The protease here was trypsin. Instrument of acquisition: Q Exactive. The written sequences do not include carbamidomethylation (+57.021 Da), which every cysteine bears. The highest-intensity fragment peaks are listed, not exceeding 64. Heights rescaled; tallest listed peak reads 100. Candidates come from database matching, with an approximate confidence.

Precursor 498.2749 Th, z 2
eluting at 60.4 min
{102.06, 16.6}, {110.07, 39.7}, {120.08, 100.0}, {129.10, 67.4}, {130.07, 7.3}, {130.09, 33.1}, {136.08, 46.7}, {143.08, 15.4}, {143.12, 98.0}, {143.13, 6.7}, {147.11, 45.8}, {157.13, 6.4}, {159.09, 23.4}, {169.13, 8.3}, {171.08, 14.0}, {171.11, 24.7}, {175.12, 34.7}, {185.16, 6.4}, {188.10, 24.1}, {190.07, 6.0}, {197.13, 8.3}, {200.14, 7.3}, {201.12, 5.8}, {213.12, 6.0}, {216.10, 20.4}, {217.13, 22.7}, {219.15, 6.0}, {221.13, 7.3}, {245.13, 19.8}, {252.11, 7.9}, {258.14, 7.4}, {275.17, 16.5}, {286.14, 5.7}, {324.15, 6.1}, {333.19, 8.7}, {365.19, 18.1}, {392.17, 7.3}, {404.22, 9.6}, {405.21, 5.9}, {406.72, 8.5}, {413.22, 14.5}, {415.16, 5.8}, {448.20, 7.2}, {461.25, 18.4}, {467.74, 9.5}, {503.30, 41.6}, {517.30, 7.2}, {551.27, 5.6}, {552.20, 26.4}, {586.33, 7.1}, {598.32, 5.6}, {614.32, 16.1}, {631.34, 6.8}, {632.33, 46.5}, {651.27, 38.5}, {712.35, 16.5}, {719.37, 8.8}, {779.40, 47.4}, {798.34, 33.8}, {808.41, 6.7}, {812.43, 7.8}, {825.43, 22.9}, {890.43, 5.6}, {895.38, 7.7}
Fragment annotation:
y1	147.11
y2	275.17
y3	461.25
y4	598.32
y5	712.35
y6	825.43
y6^2+	413.22
b2	171.11
y1-H2O	129.10
y1-NH3	130.09
y2-NH3	258.14
y6-NH3	808.41
a2	143.12
int LNH	365.19
int LNHW	551.27
immonium H	110.07
immonium W	159.09
Suggested sequence: GLLNHWQK, confident, 99%
Mods: none | Monoisotopic mass: 994.5348 Da | Precursor mass error: +0.4 ppm | Matched intensity: 37% | Bond coverage: 6 of 7
Looks chimeric with: VPFVCGCR/2 at m/z 497.73, with y1 175.12, b2 197.13, y3 392.17, y4 552.20, y5 651.27, y6 798.34